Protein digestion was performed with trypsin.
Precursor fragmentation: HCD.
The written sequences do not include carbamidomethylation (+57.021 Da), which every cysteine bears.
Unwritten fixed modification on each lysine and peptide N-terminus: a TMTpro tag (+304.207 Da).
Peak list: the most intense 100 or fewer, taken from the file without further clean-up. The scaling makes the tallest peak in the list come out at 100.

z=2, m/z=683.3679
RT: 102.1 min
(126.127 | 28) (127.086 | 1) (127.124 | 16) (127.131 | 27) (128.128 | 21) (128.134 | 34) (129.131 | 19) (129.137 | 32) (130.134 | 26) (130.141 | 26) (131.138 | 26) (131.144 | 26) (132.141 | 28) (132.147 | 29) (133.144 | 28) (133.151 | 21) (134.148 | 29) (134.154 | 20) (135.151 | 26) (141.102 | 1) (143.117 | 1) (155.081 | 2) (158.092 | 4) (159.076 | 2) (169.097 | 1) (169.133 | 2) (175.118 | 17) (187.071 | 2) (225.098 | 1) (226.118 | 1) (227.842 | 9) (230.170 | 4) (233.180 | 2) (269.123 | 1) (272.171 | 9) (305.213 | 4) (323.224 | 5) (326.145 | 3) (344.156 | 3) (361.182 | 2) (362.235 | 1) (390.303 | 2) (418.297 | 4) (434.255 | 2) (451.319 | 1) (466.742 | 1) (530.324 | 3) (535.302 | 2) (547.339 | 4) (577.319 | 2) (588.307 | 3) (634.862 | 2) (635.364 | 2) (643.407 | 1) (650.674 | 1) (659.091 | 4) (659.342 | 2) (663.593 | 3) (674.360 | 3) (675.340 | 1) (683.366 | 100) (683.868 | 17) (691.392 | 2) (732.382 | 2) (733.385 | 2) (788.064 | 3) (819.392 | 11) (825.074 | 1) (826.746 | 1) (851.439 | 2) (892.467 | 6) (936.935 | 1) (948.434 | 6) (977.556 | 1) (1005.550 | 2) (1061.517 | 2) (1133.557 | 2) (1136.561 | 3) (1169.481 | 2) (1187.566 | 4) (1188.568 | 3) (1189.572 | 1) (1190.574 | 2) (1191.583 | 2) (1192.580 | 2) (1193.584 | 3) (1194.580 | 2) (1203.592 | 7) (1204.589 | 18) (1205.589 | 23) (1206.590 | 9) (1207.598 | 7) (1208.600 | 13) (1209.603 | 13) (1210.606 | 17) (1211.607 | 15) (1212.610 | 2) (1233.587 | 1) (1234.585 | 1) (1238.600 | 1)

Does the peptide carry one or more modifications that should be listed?
No, there is none to report.

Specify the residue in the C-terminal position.
Arginine, i.e. R.

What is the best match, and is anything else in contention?
LEGSSGGIGER
Assignment confidence: confident

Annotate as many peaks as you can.
126.13: reporter ion
127.12: reporter ion
127.13: reporter ion
128.13: reporter ion
128.13: reporter ion
129.13: reporter ion
129.14: reporter ion
130.13: reporter ion
130.14: reporter ion
131.14: reporter ion
131.14: reporter ion
132.14: reporter ion
132.15: reporter ion
133.14: reporter ion
133.15: reporter ion
134.15: reporter ion
134.15: reporter ion
135.15: reporter ion
158.09: y1-NH3
175.12: y1
305.21: whole tag
344.16: y3-NH3
361.18: y3
390.30: a1
418.30: b1
547.34: b2
588.31: y6
674.36: precursor-H2O^2
675.34: y7
683.37: precursor^2
683.87: precursor^2 M+1
691.39: b4
819.39: y9
892.47: b7
948.43: y10
977.56: a8
1005.55: b8